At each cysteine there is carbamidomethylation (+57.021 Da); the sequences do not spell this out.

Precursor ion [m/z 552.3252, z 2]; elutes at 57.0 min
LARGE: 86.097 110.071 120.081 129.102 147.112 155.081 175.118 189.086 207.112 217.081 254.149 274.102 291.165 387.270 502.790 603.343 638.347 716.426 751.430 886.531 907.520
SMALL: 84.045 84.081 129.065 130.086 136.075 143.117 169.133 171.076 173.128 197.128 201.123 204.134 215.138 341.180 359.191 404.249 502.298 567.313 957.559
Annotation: Imm-K-NH3 84.081 | Imm-L/I 86.097 | y(1)-H2O 129.102 | y(1)-NH3 130.086 | Imm-Y 136.075 | y(1) 147.112 | a(2) 169.133 | b(2) 197.128 | y(2) 204.134 | b(3) 254.149 | y(3) 291.165 | y(4) 404.249 | y(10)++ 502.790 | y(5) 567.313 | y(6) 638.347 | y(7) 751.430 | y(9) 907.520
Best match: VPGVLAYLSGK (99%)
Calculated mass: 1102.6386 Da; Error: -2.5 ppm; Matched intensity: 42%; Cleavages seen: 10 of 10; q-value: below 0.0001; Protein: Guanine nucleotide-binding protein subunit beta-like protein (PTTT1_LOCUS50579, A0A8J9XCL5); Taxon: Phaeodactylum tricornutum; Residues whose order the peaks leave open: none

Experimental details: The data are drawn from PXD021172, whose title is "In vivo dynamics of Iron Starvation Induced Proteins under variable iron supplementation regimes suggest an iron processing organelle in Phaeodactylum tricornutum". Sample: Phaeodactylum tricornutum. The proteins were cleaved with trypsin. Data acquired on Q Exactive Plus.